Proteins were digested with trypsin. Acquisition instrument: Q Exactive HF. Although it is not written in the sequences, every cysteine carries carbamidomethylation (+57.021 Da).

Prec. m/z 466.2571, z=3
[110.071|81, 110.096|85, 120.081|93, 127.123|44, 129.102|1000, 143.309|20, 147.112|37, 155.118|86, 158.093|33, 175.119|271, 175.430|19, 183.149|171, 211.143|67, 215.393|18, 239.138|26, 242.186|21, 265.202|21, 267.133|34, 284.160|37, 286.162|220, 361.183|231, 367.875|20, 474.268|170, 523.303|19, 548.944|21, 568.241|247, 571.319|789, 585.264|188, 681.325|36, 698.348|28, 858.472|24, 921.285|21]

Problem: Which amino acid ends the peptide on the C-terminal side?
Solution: R, that is, arginine.

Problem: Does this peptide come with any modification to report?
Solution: The answer is yes: an acetaldehyde adduct on the N-terminus.

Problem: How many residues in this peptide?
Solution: It contains 11 residues.

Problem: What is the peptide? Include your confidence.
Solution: [Delta:H(2)C(2)]-KEWDLKPIADR (confidence 85%); anything else (confidence 15%)

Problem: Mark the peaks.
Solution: [(175.119, "y1"), (361.183, "y3"), (474.268, "y4"), (571.319, "y5"), (286.162, "y5++"), (155.118, "b1"), (284.160, "b2"), (585.264, "b4"), (698.348, "b5"), (158.093, "y1-NH3"), (267.133, "b2-NH3"), (568.241, "b4-NH3"), (681.325, "b5-NH3"), (127.123, "a1"), (183.149, "int. PI-CO"), (211.143, "int. PI"), (242.186, "int. LK")]

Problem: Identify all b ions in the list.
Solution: b1, b2, b4 and b5.